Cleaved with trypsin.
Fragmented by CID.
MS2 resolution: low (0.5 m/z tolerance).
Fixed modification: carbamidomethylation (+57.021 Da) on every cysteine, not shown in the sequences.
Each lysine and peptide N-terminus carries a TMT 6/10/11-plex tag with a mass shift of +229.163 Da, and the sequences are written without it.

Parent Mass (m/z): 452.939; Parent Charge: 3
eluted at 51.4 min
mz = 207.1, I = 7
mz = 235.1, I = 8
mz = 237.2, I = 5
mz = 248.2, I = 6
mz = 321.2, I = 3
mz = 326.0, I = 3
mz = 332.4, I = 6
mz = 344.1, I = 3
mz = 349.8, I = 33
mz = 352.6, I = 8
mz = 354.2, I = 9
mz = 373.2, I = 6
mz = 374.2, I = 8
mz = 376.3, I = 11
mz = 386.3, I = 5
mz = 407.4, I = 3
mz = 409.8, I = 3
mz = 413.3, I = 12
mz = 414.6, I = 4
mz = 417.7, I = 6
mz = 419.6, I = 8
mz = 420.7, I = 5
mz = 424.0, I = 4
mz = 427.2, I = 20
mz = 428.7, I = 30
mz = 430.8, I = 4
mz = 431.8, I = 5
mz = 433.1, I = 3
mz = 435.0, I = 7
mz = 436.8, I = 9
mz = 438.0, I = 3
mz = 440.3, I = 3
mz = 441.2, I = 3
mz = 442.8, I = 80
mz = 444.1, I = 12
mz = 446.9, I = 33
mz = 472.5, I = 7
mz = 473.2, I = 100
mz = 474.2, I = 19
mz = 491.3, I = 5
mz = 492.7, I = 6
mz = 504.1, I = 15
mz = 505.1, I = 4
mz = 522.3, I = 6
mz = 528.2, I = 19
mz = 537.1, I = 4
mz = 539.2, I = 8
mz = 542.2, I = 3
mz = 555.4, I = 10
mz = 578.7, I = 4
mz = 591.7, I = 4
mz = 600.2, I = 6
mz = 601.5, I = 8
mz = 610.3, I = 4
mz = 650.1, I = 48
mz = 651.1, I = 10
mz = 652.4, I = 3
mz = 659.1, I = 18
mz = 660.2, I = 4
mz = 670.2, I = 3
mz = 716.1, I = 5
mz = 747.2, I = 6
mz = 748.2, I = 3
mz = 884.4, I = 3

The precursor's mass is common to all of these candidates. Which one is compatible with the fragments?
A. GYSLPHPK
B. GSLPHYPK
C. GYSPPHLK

Selected: A, GYSLPHPK. b and y ions that find a matching peak: 11 for A, 8 for B and 4 for C.

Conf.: 95%
Annotation:
354.2 → y4^2
374.2 → b5^2
376.3 → y1
442.8 → b6^2
446.9 → precursor-18^3
473.2 → y2
474.2 → y2 isotope
491.3 → b7^2
537.1 → b3
610.3 → y3
650.1 → b4
651.1 → b4 isotope
884.4 → b6